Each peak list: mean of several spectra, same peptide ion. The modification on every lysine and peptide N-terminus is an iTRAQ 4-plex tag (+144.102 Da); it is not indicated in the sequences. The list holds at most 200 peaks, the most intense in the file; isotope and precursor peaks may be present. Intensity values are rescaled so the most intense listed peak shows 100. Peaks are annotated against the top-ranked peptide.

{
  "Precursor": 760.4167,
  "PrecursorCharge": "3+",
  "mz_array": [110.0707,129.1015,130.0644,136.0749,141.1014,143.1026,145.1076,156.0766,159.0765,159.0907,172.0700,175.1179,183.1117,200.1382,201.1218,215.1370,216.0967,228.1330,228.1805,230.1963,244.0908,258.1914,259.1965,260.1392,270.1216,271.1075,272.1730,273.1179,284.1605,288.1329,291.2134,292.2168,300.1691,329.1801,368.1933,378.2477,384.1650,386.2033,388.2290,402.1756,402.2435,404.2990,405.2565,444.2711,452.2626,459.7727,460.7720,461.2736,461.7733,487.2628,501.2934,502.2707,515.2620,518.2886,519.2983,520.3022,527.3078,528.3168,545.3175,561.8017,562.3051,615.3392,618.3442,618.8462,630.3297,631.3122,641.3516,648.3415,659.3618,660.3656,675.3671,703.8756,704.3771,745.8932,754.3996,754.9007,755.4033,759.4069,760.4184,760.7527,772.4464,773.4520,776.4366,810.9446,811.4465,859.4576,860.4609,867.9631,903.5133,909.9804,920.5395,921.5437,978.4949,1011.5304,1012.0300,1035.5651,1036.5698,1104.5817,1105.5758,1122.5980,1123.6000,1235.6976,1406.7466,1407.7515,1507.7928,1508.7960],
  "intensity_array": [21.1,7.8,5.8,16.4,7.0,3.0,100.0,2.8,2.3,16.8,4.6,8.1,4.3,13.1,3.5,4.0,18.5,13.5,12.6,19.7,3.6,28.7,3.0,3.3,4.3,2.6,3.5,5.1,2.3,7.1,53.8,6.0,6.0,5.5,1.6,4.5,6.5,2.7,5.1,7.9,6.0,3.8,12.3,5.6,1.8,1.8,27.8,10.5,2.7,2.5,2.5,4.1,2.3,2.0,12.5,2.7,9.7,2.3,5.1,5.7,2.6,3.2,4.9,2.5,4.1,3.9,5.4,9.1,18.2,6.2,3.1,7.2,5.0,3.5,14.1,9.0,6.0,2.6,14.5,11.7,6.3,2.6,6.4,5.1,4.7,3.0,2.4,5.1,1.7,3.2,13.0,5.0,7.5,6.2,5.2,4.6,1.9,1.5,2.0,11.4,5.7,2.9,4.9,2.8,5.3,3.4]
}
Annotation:
291.2134: y1+
405.2565: y2+
519.2983: y3+
648.3415: y4+
920.5395: y5+
460.7720: y5++
1035.5651: y6+
518.2886: y6++
1122.5980: y7+
561.8017: y7++
618.3442: y8++
675.3671: y9++
1406.7466: y10+
703.8756: y10++
1507.7928: y11+
754.3996: y11++
810.9446: y12++
867.9631: y13++
1011.5304: y15++
258.1914: b1+
444.2711: b2+
545.3175: b3+
659.3618: b4+
772.4464: b5+
388.2290: y2-NH3+
501.2934: y3-H2O+
502.2707: y3-NH3+
630.3297: y4-H2O+
631.3122: y4-NH3+
903.5133: y5-NH3+
452.2626: y5-NH3++
1104.5817: y7-H2O+
1105.5758: y7-NH3+
745.8932: y11-NH3++
859.4576: y13-NH3++
909.9804: y14-NH3++
527.3078: b3-H2O+
641.3516: b4-H2O+
230.1963: a1+
760.4184: precursor+++
159.0765: int. TG
172.0700: int. GN
183.1117: int. LS-H2O
200.1382: int. NI-CO
201.1218: int. LS
215.1370: int. IT
216.0967: int. TN
228.1330: int. NI
244.0908: int. EN
260.1392: int. WT-CO
270.1216: int. WT-H2O
273.1179: int. TGN
288.1329: int. WT
329.1801: int. TNI
384.1650: int. WTN-H2O
386.2033: int. NITG
402.1756: int. WTN
402.2435: int. KE
515.2620: int. WTNI
159.0907: imm W
145.1076: cleaved tag
259.1965: b1+ iso1
292.2168: y1+ iso1
461.2736: y5++ iso1
461.7733: y5++ iso2
520.3022: y3+ iso1
528.3168: b3-H2O+ iso1
562.3051: y7++ iso1
618.8462: y8++ iso1
660.3656: b4+ iso1
704.3771: y10++ iso1
754.9007: y11++ iso1
755.4033: y11++ iso2
760.7527: precursor+++ iso1
773.4520: b5+ iso1
811.4465: y12++ iso1
921.5437: y5+ iso1
1012.0300: y15++ iso1
1036.5698: y6+ iso1
1123.6000: y7+ iso1
1407.7515: y10+ iso1
1508.7960: y11+ iso1
Plausible peptides:
1) IWTNITGNLSDKENNK: 0.99
Elemental formula: C91[13C]9H163N26[15N]3O31 | Monoisotopic mass: 2278.2283 Da | Matched intensity: 83% | Bond coverage: 15 of 15

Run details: Origin (species): Plasmodium falciparum. The technique used to fragment the peptides was HCD.